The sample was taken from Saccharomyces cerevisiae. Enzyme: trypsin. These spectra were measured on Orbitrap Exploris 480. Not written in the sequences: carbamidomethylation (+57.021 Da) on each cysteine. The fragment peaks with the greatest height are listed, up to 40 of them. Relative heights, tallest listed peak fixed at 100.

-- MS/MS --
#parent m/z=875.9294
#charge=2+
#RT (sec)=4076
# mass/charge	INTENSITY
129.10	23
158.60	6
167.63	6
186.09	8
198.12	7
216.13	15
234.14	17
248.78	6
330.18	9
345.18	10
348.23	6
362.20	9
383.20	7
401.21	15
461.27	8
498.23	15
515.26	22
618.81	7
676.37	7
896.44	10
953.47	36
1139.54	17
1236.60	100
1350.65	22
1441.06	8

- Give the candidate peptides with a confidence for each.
  * SKNANPWGGYSQVQSK (99%)

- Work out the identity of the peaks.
  1236.60 = y11; 953.47 = y9; 129.10 = y1-H2O; 1350.65 = y12; 515.26 = b5; 234.14 = y2; 1139.54 = y10; 401.21 = b4; 216.13 = b2; 498.23 = b5-NH3; 345.18 = y3-NH3; 896.44 = y8; 330.18 = b3; 362.20 = y3; 186.09 = internal NA; 461.27 = y4; 383.20 = b4-H2O; 198.12 = b2-H2O; 676.37 = y6; 618.81 = y11++

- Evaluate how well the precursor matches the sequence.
  The m/z should be 875.9290 in theory, so the error is +0.5 ppm.

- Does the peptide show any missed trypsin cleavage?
  1 left uncut: after K2.